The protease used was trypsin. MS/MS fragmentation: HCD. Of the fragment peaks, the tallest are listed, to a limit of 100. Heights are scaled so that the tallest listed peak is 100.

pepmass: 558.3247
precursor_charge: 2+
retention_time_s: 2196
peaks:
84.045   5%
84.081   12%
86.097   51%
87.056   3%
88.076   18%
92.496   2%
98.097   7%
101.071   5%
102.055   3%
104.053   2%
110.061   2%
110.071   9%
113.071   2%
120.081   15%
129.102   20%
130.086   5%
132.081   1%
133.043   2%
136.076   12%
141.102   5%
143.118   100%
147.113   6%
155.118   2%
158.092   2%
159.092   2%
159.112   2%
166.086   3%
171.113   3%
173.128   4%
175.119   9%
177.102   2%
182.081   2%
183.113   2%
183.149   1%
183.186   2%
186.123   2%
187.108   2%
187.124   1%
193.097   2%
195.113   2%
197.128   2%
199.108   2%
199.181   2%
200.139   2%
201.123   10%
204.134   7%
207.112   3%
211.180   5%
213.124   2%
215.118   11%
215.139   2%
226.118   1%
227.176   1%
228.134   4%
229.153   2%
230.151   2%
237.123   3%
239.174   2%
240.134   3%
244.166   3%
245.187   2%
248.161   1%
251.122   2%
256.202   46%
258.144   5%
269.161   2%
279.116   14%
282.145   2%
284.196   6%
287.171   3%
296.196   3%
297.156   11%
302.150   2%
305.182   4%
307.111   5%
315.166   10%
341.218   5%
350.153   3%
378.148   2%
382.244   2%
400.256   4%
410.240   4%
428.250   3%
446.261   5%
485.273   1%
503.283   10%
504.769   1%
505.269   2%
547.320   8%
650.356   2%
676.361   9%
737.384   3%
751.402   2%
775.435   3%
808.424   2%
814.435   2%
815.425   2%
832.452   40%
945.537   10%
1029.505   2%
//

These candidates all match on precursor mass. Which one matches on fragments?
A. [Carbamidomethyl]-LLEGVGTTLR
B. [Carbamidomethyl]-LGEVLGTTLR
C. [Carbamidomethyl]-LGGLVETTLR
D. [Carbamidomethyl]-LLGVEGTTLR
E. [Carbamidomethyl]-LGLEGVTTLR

[Carbamidomethyl]-LLGVEGTTLR (D).

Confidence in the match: good, 85%
Interpreted peaks: 84.045 [E-H2O immonium], 86.097 [L/I immonium], 102.055 [E immonium], 143.118 [a1], 158.092 [y1-NH3], 171.113 [b1], 175.119 [y1], 197.128 [int. TL-H2O], 215.139 [int. TL], 256.202 [a2], 284.196 [b2], 341.218 [b3], 547.320 [y5], 676.361 [y6], 775.435 [y7], 814.435 [y8-H2O], 815.425 [y8-NH3], 832.452 [y8], 945.537 [y9]